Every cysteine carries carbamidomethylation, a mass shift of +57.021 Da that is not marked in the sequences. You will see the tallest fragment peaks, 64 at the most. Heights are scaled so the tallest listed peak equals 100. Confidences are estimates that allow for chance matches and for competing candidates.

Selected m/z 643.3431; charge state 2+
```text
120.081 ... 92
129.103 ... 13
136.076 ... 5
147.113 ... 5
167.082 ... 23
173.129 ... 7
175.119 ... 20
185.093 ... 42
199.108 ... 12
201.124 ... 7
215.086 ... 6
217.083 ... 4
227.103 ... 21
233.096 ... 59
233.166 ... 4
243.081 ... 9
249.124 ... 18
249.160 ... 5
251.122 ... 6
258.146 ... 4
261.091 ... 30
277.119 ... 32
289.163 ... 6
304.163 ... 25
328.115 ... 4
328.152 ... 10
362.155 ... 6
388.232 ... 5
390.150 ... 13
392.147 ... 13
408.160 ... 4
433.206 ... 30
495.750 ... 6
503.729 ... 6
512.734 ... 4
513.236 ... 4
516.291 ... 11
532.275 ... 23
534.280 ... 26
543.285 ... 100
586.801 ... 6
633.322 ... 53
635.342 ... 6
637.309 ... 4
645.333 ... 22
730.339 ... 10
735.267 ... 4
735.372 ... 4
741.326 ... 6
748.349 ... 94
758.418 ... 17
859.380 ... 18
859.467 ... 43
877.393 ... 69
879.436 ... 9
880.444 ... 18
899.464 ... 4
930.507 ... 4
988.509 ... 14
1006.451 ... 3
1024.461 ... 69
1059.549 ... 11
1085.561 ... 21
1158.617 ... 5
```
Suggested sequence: LSPETLEQVNR (99%)
Elemental formula: C54H92N16O20 | Calculated mass: 1284.6674 Da
Labelled peaks: 543.29 (y9²⁺); 859.47 (y7); 534.28 (y9-H2O²⁺); 645.33 (y5); 1085.56 (y9); 175.12 (y1); 880.44 (b8-H2O); 758.42 (y6); 988.51 (y8); 516.29 (y4); 328.15 (PET internal); 201.12 (b2); 173.13 (a2); 586.80 (y10²⁺); 289.16 (y2); 388.23 (y3)
Looks chimeric with: EMFEDTVEER (2+), giving 261.09 (b2); 304.16 (y2); 408.16 (b3); 433.21 (y3); 532.28 (y4); 633.32 (y5); 748.35 (y6); 877.39 (y7); 1024.46 (y8)

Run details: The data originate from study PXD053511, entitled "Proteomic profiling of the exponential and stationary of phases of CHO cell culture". The sample was prepared from Cricetulus griseus. Experimental condition: strain: CHO-K1GS (non-antibody producing); material: cell pellet; medium: CD FortiCHO with 4 mM L-glutamine; treatment: cycloheximide before harvest; dose: 100 µg/ml for 5 min; time: 96 h (exponential phase). Protein digestion was performed with trypsin. Instrument = Orbitrap Eclipse; fragmentation = HCD.